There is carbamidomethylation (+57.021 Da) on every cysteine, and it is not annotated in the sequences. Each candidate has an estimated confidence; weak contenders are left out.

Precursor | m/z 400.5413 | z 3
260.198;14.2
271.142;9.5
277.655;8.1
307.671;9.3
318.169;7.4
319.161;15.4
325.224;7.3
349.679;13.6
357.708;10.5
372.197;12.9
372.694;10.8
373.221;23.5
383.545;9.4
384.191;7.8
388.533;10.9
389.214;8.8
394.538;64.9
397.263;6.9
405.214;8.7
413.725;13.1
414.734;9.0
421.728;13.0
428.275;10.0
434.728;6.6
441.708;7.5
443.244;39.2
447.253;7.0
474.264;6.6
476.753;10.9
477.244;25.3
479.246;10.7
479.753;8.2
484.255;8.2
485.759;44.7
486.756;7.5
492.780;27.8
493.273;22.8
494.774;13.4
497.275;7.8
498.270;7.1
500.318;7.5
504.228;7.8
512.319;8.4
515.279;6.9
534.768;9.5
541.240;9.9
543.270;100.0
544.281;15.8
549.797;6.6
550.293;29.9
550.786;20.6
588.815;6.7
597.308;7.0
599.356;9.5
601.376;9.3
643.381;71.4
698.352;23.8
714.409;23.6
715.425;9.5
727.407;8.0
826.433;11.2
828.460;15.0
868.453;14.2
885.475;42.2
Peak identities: 260.20 y2 | 397.26 y3 | 698.35 y6 | 349.68 y6²⁺ | 826.43 y7 | 413.73 y7²⁺ | 479.25 y8²⁺ | 405.21 y7-NH3²⁺ | 484.26 b4-H2O | 271.14 b5-H2O²⁺ | 394.54 precursor-H2O³⁺
Candidates, best first:
- ELMKGEDHLK [99%]
Intensity explained: 18%
Bonds covered: 5 of 9
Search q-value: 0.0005
Source protein: Chaperone protein HscA homolog (hscA, Q1D2G2)
Measured neutral mass: 1198.602 Da
Stretches of unproven order: E1-L2, G5-D7, L9-K10

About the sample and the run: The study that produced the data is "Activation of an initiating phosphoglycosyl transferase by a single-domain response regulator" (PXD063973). The sample is from Myxococcus xanthus DK 1622. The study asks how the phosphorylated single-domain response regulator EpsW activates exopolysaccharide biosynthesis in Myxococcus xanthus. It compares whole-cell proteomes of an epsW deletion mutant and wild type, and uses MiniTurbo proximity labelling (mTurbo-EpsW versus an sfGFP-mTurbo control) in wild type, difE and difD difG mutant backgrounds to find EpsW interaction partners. Cells grown exponentially in 1% CTT broth; whole-cell SLS lysis, trypsin digest and DIA, or biotin labelling, streptavidin pull-down and on-bead digest with DDA; nanoLC C18, Orbitrap Exploris 480, HCD. Sample conditions: strain: DK1622 background; material: cells. Digestion of the proteins employed trypsin. The measurements used Orbitrap Exploris 480 as the mass spectrometer and HCD for fragmentation.